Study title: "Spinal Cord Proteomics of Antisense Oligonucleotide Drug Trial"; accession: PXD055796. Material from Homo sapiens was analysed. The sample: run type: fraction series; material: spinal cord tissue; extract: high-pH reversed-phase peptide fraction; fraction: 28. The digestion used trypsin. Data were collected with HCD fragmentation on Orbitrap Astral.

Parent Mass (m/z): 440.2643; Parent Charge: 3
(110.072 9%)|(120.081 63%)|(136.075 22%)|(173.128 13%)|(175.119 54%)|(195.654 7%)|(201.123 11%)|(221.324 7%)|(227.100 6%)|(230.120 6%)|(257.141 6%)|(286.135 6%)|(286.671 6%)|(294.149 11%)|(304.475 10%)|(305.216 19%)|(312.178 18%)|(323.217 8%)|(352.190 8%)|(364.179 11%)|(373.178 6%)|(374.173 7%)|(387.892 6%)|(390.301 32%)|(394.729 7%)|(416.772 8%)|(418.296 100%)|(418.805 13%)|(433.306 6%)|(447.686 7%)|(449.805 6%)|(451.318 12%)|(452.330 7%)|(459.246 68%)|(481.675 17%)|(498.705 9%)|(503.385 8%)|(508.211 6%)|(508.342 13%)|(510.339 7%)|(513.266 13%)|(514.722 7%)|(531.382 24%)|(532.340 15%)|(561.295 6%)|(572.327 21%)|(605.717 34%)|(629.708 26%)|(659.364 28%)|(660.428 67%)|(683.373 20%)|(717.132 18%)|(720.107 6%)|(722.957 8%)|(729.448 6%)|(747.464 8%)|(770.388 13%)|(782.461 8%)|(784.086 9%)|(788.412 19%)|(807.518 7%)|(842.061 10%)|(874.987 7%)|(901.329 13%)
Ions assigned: 175.119 (y1), 312.178 (y2), 459.246 (y3), 572.327 (y4), 286.671 (y4++), 659.364 (y5), 788.412 (y6), 418.296 (b1), 531.382 (b2), 660.428 (b3), 747.464 (b4), 770.388 (y6-H2O), 729.448 (b4-H2O), 390.301 (a1), 503.385 (a2), 173.128 (SI-CO internal), 201.123 (SI internal), 110.072 (imm H), 120.081 (imm F), 305.216 (intact tag)
Top hit: (tmtpro)-LLESIFHR [near certain, 99%]
Calculated mass: 1317.7730 Da; Share of listed intensity explained: 56%; From protein: Ubiquitin-conjugating enzyme E2 Q1 (UBE2Q1, Q7Z7E8); Residues: 47-54; Residues the ladder does not order: none